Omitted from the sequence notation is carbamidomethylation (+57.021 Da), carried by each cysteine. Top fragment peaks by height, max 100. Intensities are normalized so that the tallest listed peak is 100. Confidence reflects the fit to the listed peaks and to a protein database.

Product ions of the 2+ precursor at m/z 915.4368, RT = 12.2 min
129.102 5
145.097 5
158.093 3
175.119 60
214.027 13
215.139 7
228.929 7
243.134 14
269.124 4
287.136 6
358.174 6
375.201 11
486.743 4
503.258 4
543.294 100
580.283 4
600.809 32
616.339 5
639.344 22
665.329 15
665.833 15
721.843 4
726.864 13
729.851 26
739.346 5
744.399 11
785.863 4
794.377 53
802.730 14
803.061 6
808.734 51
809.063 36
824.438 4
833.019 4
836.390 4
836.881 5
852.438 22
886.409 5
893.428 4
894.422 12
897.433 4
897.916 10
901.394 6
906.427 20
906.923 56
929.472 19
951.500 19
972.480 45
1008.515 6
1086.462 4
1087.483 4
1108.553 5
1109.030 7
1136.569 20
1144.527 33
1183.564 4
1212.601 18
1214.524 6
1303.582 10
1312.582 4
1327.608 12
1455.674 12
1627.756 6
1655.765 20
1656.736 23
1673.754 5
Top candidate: LEEEEDRGQQLQAER
Conf.: confident, 99%
Elemental formula: C73H120N24O31
Theoretical neutral mass: 1828.8551 Da
Intensity explained: 54%
Bond coverage: 11 of 14
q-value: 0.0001
Organism: Homo sapiens
Labelled peaks:
543.29	y9++
175.12	y1
906.92	precursor-NH3++
794.38	y13++
600.81	y10++
729.85	y12++
1655.77	b14
906.43	precursor-H2O++
929.47	y8
665.83	y11++ M+1
665.33	y11++
243.13	b2
1327.61	b11
1455.67	b12
375.20	y3
744.40	y6
215.14	a2
901.39	b7
1627.76	a14
1214.52	b10
358.17	y3-NH3
287.14	y2-NH3
616.34	y5
785.86	y13-NH3++
503.26	y4
1183.56	y10-NH3
1086.46	b9
158.09	y1-NH3

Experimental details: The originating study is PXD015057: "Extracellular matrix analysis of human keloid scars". The sample analysed here came from Homo sapiens. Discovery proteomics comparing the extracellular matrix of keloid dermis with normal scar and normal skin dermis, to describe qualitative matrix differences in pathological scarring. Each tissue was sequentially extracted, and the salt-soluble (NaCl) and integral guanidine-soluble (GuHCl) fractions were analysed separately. Experimental condition: material: dermis (de-epithelialized skin); extract: 0.5 M sodium chloride (loosely bound ECM fraction). Cleavage enzyme: trypsin. Analysis was carried out on Q Exactive.